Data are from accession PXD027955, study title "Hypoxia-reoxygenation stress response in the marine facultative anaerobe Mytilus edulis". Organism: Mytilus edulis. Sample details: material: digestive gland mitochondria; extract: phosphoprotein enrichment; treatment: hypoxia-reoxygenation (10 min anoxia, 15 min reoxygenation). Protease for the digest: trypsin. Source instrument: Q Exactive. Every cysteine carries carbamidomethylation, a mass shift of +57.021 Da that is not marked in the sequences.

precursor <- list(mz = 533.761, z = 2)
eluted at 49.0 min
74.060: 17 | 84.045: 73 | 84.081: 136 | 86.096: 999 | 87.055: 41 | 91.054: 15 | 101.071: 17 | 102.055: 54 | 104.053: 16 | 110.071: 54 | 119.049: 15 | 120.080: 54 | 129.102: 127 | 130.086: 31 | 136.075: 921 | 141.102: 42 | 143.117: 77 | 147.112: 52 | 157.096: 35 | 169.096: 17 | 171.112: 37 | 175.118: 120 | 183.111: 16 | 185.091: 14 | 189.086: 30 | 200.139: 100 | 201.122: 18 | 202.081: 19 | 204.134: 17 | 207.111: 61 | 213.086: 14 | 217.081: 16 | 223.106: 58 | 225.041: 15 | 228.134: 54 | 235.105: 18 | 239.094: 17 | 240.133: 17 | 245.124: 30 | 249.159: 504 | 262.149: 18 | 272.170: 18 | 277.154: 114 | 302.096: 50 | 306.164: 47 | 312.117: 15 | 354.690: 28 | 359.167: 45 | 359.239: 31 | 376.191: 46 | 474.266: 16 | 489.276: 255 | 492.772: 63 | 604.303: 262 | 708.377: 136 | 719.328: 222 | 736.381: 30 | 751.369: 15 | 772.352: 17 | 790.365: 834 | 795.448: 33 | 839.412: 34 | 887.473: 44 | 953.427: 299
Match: IYADDLNSR
Match probability: 0.99
Modifications: none
Bonds covered: 8 of 8
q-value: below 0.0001
Protein match: TMED7 (MEDL_52437, A0A8S3UCD7)
Position in protein: 104-112
Species: Mytilus edulis
Observed mass: 1065.507 Da
Stretches of unproven order: none
Labelled peaks: 175.118 -> y1 +R | 262.149 -> y2 +S | 376.191 -> y3 +N | 489.276 -> y4 +L | 604.303 -> y5 +D | 719.328 -> y6 +D | 790.365 -> y7 +A | 953.427 -> y8 +Y | 277.154 -> b2 +IY | 245.124 -> y2-NH3 | 359.167 -> y3-NH3 | 772.352 -> y7-H2O | 249.159 -> a2 | 200.139 -> int(LN-CO) | 202.081 -> int(NS) | 207.111 -> int(YA-CO) | 228.134 -> int(LN) | 235.105 -> int(YA) | 302.096 -> int(ADD) | 86.096 -> immonium L/I | 87.055 -> immonium N | 136.075 -> immonium Y